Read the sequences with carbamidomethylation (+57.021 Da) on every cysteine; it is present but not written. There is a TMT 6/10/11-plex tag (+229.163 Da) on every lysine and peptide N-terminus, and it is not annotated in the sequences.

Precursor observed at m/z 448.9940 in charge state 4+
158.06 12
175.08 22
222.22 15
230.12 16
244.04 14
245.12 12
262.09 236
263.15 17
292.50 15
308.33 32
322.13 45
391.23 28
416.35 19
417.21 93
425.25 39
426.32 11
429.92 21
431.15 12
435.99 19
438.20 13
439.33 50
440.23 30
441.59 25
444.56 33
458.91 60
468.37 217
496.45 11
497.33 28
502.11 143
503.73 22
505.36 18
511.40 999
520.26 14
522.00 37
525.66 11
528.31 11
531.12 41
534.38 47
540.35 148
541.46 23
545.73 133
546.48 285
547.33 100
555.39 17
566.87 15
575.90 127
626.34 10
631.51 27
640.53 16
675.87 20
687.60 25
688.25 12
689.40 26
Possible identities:
- GRAEGSEKEESR: 99%
Mods: only the fixed ones
Molecular formula: C67[13C]8H127N21[15N]2O27
Matched intensity: 60%
Backbone bonds with an ion: 7 of 11
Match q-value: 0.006
From protein: Leucine-rich repeat-containing protein 47 (LRRC47, Q8N1G4)
Location: 270-281
Organism: Homo sapiens
Precursor neutral mass: 1791.947 Da
Residues whose order the peaks leave open: G1-R2, A3-E4, G5-S6, K8-E9
Annotated peaks: {"175.08": "y1", "262.09": "y2", "391.23": "y3", "439.33": "y5^2", "458.91": "b7^2", "468.37": "b9^3", "502.11": "y4-H2O", "503.73": "y6^2", "511.40": "b10^3", "540.35": "b11^3", "575.90": "y8^2", "675.87": "y10^2"}

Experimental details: Organism of origin: Homo sapiens. Experimental condition: fraction: 5. Proteolysis: trypsin. Acquisition details: instrument Orbitrap Fusion Lumos, fragmentation CID. Fragment masses are of low resolution, good to about 0.5 m/z.